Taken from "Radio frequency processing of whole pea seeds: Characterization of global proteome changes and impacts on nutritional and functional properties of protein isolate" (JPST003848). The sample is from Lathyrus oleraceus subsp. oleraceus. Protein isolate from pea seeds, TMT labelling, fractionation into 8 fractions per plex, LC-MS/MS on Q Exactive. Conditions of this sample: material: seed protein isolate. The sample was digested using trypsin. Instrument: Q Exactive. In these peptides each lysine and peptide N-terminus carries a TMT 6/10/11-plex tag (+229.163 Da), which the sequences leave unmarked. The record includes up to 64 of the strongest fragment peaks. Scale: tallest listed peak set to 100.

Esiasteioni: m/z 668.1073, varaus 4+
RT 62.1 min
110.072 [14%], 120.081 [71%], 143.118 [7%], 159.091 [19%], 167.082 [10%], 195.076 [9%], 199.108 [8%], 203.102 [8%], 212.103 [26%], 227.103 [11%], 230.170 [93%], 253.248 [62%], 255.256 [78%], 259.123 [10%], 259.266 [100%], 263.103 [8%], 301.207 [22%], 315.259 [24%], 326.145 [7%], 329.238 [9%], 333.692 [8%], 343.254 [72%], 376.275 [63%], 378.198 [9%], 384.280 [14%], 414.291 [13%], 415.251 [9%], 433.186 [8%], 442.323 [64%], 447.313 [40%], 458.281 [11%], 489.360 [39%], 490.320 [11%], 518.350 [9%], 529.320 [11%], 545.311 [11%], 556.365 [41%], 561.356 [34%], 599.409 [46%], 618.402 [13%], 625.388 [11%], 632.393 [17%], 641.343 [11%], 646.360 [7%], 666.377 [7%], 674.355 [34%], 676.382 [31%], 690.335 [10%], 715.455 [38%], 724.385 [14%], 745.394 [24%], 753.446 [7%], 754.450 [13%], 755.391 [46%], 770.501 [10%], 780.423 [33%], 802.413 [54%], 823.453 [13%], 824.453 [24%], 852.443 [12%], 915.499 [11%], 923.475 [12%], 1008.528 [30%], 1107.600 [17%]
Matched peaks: 376.275 y1 +K, 447.313 y2 +A, 518.350 y3 +A, 632.393 y4 +N, 343.254 b1 +L, 529.320 b3 +GE, 666.377 b4 +H, 333.692 b4²⁺, 780.423 b5 +N, 1008.528 b7 +ID, 1107.600 b8 +V, 315.259 a1, 110.072 imm(H), 120.081 imm(F), 230.170 whole tag
Proposed peptides: {"LGEHNIDVLEGNEQFINAAK": "90%"}
Formula: C112[13C]8H191N29[15N]2O37 | Error: -8.4 ppm | Explained intensity: 32% | Cleavages seen: 10 of 19 | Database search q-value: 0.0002 | Organism: Sus scrofa | Residues whose order the peaks leave open: G2-E3, I6-D7, L9-I16